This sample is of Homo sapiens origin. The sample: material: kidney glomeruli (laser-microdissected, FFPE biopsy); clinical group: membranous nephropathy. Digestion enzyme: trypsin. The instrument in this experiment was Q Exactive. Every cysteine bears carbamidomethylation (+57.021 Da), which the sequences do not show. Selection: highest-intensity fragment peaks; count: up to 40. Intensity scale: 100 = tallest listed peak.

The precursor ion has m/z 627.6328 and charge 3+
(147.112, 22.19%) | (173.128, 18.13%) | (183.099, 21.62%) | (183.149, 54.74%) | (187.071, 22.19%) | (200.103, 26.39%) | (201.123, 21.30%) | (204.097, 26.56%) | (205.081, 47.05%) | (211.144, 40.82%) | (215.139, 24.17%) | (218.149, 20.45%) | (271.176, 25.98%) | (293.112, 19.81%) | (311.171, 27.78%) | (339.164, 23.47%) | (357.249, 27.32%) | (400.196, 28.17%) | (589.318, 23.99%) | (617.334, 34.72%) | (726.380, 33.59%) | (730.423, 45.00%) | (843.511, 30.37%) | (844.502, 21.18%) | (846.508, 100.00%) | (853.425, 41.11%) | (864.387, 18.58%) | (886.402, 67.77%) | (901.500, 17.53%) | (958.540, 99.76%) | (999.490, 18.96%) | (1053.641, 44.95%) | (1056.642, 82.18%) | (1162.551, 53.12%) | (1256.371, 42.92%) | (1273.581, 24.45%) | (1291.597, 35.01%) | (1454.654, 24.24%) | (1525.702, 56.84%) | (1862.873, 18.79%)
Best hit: QNIAYEYLCHLEEAK [very strong]
Monoisotopic mass: 1879.8774 Da
Bonds covered: 10 of 14
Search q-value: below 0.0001
Source protein: Ras GTPase-activating-like protein IQGAP2 (IQGAP2, Q13576)
Position in protein: 34-48
Organism: Homo sapiens
Matched peaks:
147.112: y1
218.149: y2
589.318: y5
726.380: y6
886.402: y7
999.490: y8
1162.551: y9
1291.597: y10
1454.654: y11
1525.702: y12
201.123: y2-NH3
1273.581: y10-H2O
339.164: b3-NH3
864.387: b7-H2O